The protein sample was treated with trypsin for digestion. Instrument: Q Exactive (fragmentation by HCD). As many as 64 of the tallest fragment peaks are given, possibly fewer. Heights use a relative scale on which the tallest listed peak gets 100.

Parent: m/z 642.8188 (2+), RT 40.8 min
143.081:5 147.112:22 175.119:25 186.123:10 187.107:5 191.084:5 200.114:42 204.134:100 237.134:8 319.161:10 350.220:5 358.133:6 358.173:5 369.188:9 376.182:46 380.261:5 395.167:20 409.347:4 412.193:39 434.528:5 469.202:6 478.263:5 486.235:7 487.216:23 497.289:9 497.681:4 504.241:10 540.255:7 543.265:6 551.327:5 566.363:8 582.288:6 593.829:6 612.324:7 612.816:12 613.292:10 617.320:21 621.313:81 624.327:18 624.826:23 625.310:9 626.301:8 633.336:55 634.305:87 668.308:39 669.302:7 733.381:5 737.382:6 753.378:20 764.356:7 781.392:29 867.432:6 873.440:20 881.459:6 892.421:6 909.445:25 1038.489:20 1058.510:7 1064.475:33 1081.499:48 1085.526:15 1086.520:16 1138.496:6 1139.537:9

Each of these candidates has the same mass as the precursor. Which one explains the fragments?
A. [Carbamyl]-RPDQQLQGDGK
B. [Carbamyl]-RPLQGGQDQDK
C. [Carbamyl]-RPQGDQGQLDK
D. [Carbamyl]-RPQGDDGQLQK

A
b and y ions with a match: 16 for A, 4 for B, 4 for C and 4 for D.

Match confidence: good
Annotated peaks:
204.13  y2
634.31  prec-NH3²⁺
1081.50  b9
376.18  y4
200.11  b1
412.19  b3
668.31  b5
1064.48  b9-NH3
781.39  b6
909.45  b7
487.22  y5-NH3
147.11  y1
617.32  y6
873.44  y8
395.17  b3-NH3
1085.53  y10
186.12  y2-H2O
504.24  y5
319.16  y3
540.26  b4
486.24  y5-H2O
892.42  b7-NH3
543.27  y10²⁺
582.29  int. PDQQL
881.46  a7
469.20  int. PDQQ
358.13  int. QGDG
358.17  y4-H2O
187.11  y2-NH3